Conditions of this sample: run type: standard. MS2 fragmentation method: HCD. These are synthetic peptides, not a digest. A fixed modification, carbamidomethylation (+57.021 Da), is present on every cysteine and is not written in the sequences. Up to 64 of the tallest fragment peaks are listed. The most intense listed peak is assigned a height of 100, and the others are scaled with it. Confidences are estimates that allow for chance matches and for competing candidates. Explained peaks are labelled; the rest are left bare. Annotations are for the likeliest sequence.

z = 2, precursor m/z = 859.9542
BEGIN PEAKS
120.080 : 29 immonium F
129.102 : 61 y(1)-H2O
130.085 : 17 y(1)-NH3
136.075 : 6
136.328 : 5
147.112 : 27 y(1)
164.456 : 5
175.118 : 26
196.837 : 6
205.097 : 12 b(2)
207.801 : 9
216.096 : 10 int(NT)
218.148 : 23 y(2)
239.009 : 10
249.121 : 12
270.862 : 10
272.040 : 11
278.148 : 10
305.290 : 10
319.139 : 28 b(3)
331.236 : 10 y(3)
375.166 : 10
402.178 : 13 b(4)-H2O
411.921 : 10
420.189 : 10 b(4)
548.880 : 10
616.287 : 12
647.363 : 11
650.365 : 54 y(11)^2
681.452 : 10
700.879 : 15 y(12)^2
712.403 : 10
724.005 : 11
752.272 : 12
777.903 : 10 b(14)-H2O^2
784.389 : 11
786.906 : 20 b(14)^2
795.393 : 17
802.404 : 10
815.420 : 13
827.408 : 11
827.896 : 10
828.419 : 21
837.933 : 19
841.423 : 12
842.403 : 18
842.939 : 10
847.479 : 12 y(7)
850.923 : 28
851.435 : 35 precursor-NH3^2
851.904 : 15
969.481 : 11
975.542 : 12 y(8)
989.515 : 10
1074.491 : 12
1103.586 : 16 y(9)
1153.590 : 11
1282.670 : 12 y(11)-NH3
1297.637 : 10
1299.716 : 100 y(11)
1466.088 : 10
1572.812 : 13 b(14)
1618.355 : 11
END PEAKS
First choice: FGNTPVQQRLSCLAK, probability 99%
Modified residues: only the fixed ones
Chemical formula: C74H123N23O22S
Theoretical neutral mass: 1717.8934 Da
Explained intensity: 53%
Cleavages seen: 9 of 14
Order taken from the database: F1-G2, P5-V6, R9-C12